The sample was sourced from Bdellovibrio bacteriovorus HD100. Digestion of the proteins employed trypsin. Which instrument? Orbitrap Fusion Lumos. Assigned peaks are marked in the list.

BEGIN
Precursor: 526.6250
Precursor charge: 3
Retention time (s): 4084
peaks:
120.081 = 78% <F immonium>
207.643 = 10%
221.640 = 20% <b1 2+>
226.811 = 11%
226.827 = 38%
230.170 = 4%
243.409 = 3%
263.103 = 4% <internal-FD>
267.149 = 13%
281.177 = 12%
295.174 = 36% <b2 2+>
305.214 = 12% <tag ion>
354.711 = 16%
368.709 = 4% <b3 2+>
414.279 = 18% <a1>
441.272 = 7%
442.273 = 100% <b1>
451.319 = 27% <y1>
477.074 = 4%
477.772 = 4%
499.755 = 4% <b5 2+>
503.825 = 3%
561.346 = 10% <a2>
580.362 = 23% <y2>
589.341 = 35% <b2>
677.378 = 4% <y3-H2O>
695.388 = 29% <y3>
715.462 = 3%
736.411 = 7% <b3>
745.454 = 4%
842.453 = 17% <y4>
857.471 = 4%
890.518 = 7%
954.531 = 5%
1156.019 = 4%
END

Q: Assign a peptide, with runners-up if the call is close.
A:
1. [TMTpro]-HFFFDEK[TMTpro] (confidence 0.99)

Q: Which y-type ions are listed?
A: y1, y2, y3 and y4.

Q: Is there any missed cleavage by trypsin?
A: Missed sites: 0.